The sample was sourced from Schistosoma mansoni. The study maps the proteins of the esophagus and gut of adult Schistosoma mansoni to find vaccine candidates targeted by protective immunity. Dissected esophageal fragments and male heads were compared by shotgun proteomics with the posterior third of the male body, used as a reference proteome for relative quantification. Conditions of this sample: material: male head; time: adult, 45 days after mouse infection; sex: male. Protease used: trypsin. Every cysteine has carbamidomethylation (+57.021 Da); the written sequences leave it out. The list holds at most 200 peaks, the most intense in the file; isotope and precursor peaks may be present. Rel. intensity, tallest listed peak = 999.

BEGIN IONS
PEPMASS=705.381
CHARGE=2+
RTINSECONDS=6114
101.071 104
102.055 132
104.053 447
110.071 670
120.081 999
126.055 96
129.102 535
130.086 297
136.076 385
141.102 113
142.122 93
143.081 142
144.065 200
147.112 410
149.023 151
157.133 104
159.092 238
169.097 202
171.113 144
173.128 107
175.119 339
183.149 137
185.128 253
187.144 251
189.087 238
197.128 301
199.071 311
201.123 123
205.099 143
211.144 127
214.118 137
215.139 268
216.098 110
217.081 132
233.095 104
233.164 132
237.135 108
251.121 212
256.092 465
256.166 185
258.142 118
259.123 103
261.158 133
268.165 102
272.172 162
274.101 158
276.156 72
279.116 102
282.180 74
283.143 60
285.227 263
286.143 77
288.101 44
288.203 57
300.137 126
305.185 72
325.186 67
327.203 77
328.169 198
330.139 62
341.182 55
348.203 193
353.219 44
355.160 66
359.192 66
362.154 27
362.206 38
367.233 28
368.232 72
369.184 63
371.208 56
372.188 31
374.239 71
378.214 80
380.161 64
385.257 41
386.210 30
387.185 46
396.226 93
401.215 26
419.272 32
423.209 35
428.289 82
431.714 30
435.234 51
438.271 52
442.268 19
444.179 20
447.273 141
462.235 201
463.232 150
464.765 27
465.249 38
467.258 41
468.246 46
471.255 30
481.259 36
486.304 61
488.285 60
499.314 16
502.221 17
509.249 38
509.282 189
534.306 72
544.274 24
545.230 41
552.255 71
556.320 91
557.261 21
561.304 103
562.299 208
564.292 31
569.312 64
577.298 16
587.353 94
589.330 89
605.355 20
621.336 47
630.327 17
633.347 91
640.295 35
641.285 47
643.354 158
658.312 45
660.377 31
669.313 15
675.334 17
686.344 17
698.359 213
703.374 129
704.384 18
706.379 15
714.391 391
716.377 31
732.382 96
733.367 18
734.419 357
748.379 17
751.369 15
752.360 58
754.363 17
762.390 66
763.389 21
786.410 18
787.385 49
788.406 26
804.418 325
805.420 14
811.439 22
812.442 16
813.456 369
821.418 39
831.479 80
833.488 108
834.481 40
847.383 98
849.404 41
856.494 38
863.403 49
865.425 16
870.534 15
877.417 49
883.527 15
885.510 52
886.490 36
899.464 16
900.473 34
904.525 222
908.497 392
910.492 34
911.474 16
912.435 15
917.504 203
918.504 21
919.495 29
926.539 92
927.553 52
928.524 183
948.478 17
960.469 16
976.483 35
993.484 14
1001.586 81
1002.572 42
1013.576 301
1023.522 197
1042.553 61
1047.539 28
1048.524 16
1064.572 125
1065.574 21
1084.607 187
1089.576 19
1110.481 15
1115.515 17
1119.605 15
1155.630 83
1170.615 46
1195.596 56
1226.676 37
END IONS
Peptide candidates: {"LTMFLTNTNNIK": "90%"}
Mods: none; Explained intensity: 24%; Cleavages seen: 9 of 11; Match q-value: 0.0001; From protein: Lysine--tRNA ligase (A0A3Q0KK01)
Identified fragments:
147.112,y1
374.239,y3
488.285,y4
589.330,y5
703.374,y6
804.418,y7
917.504,y8
1064.572,y9
215.139,b2
821.418,b7
129.102,y1-H2O
130.086,y1-NH3
471.255,y4-NH3
686.344,y6-NH3
786.410,y7-H2O
900.473,y8-NH3
1047.539,y9-NH3
197.128,b2-H2O
328.169,b3-H2O
187.144,a2
330.139,internal-NTN
362.154,internal-TMF-H2O
362.206,internal-FLT
380.161,internal-TMF
104.053,immonium M
120.081,immonium F
805.420,y7 isotope
918.504,y8 isotope
1065.574,y9 isotope
Likely also present: DTGIDPIHVWEK [z=2] - b2 217.081, b3 274.101, y2 276.156, b4 387.185, y3 462.235, y4 561.304, y5 698.359, y6 811.439, b8 849.404, y7 908.497, b9 948.478, y8 1023.522